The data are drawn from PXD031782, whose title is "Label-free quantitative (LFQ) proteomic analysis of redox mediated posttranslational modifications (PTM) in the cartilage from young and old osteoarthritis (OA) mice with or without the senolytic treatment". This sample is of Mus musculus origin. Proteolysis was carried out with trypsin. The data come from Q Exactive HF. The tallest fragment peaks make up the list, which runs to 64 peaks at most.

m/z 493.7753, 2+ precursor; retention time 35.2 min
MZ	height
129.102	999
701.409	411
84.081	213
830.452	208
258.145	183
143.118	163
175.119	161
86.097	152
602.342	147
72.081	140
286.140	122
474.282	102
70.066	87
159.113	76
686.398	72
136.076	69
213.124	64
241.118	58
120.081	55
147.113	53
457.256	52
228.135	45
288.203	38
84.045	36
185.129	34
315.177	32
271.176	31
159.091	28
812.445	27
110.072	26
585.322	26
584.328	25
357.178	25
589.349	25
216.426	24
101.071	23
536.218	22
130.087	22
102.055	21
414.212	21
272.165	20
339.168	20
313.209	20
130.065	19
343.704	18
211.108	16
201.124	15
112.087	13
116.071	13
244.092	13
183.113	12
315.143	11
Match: (+57.02)-VEVQWLR, 85% or something else, 15%
Theoretical neutral mass: 985.5345 Da; Error: +1.6 ppm; Explained intensity: 70%; Protein: Titin (Ttn, A2ASS6); Location: 14729-14735; Protein's organism: Mus musculus
Fragment ions: 72.081: imm V | 84.045: imm E-H2O | 86.097: imm L/I | 101.071: imm Q | 102.055: imm E | 112.087: imm R-NH3 | 129.102: a1 | 159.091: imm W | 175.119: y1 | 228.135: internal VQ | 258.145: a2 | 271.176: y2-NH3 | 286.140: b2 | 288.203: y2 | 315.143: internal QW | 339.168: internal EVQ-H2O | 357.178: internal EVQ | 414.212: internal VQW | 457.256: y3-NH3 | 474.282: y3 | 584.328: y4-H2O | 602.342: y4 | 701.409: y5 | 830.452: y6